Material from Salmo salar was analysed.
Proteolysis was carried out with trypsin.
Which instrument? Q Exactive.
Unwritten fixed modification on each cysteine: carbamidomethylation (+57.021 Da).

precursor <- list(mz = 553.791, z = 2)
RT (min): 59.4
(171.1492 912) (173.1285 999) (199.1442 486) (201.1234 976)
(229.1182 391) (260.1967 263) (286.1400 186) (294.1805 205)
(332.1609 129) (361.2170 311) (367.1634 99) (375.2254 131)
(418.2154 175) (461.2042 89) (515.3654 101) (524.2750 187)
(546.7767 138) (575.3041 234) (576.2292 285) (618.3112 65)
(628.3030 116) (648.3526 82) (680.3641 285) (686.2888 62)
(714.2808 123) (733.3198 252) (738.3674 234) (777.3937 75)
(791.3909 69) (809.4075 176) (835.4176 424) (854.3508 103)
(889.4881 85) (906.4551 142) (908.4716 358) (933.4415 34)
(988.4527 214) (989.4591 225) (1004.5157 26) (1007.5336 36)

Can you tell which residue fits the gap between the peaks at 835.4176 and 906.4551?
The gap comes to 71.0375. The residue that fits is alanine (A), residue mass 71.0371.

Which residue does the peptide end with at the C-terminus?
That is lysine (K).

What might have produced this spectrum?
SLAPYAEDLK, probability 99%

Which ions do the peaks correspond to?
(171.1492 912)[?] (173.1285 999)[a2] (199.1442 486)[?] (201.1234 976)[b2]
(229.1182 391)[?] (260.1967 263)[y2] (286.1400 186)[?] (294.1805 205)[?]
(332.1609 129)[APY internal] (361.2170 311)[?] (367.1634 99)[?] (375.2254 131)[y3]
(418.2154 175)[y7²⁺] (461.2042 89)[PYAE internal] (515.3654 101)[?] (524.2750 187)[?]
(546.7767 138)[?] (575.3041 234)[y5] (576.2292 285)[PYAED internal] (618.3112 65)[?]
(628.3030 116)[?] (648.3526 82)[?] (680.3641 285)[?] (686.2888 62)[?]
(714.2808 123)[?] (733.3198 252)[?] (738.3674 234)[y6] (777.3937 75)[?]
(791.3909 69)[?] (809.4075 176)[?] (835.4176 424)[y7] (854.3508 103)[?]
(889.4881 85)[?] (906.4551 142)[y8] (908.4716 358)[?] (933.4415 34)[?]
(988.4527 214)[?] (989.4591 225)[?] (1004.5157 26)[?] (1007.5336 36)[?]
Probably mixed in: VVVEGVYDVK [z=2] - 199.1442 -> b2, 524.2750 -> y4, 680.3641 -> y6, 809.4075 -> y7, 908.4716 -> y8